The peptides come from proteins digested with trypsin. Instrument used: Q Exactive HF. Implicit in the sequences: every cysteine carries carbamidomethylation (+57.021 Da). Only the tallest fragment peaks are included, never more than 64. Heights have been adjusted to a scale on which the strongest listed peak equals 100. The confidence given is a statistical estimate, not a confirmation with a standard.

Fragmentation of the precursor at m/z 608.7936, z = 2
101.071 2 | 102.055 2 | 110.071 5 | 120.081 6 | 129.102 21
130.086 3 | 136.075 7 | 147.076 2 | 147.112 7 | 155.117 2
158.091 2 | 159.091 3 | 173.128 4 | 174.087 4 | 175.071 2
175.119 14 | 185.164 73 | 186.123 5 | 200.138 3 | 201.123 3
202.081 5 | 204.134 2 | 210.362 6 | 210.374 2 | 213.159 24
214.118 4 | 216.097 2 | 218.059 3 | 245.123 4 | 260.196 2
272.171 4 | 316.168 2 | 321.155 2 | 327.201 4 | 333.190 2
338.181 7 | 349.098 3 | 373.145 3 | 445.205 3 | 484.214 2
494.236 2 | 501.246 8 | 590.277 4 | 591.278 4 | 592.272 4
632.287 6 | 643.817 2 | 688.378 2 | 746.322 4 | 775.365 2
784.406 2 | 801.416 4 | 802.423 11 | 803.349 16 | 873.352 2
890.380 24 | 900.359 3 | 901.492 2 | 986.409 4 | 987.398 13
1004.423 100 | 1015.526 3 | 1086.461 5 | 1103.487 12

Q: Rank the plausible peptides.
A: IVNSGNMYYR
Match confidence: 99%
Also possible: n/a

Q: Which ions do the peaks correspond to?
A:
136.075 → immonium Y
158.091 → y1-NH3
174.087 → internal NS-CO
175.119 → y1
185.164 → a2
186.123 → internal VN-CO
202.081 → internal NS
213.159 → b2
214.118 → internal VN
321.155 → y2-NH3
327.201 → b3
338.181 → y2
373.145 → internal NSGN
484.214 → y3-NH3
501.246 → y3
632.287 → y4
746.322 → y5
803.349 → y6
873.352 → y7-NH3
890.380 → y7
986.409 → y8-H2O
987.398 → y8-NH3
1004.423 → y8
1086.461 → y9-NH3
1103.487 → y9

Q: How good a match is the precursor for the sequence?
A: The error is +1.6 ppm, given a calculated m/z of 608.7926.

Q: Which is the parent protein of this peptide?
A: Uncharacterized protein LOC116287621 (LOC116287621, A0A6P8HCB9, Actinia tenebrosa), residues 171 to 180.

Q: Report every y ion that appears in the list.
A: y1, y2, y3, y4, y5, y6, y7, y8 and y9.

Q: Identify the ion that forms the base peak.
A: mz=1004.423; ion=y8; description=the last 8 residues (NSGNMYYR), charge 1+